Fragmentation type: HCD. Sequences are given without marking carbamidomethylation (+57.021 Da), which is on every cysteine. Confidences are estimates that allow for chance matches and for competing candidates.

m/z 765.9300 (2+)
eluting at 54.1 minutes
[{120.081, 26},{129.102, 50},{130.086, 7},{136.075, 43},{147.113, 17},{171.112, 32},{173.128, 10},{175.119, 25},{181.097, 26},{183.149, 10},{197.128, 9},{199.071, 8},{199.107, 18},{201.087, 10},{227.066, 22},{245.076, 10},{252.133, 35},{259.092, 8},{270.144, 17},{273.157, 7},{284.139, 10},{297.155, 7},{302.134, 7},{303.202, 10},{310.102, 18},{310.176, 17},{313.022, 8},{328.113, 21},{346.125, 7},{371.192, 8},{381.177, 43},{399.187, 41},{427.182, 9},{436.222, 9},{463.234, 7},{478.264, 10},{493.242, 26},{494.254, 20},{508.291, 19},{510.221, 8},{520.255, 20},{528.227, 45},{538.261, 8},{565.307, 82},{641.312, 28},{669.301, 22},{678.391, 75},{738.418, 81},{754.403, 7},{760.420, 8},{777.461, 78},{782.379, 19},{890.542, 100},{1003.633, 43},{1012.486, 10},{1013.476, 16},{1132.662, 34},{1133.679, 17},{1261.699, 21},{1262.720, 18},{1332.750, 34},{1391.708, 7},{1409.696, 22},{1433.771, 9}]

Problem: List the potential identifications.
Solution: {"PTAEEILVLGGYLR": 0.99}

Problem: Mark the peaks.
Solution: 136.075 Imm-Y, 171.112 a2, 175.119 y1, 181.097 b2-H2O, 199.107 b2, 201.087 internal-AE, 252.133 b3-H2O, 259.092 internal-EE, 270.144 b3, 302.134 internal-TAE, 371.192 a4, 381.177 b4-H2O, 399.187 b4, 508.291 y4, 510.221 b5-H2O, 528.227 b5, 565.307 y5, 641.312 b6, 678.391 y6, 754.403 b7, 777.461 y7, 890.542 y8, 1003.633 y9, 1132.662 y10, 1332.750 y12

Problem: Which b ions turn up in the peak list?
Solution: b2, b3, b4, b5, b6 and b7.

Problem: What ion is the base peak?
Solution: m/z 890.542 corresponds to y8, i.e. the last 8 residues (LVLGGYLR), charge 1+.

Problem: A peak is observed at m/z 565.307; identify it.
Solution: The peak at m/z 565.307 is y5: the last 5 residues (GGYLR), charge 1+.

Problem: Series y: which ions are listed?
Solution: y1, y4, y5, y6, y7, y8, y9, y10 and y12.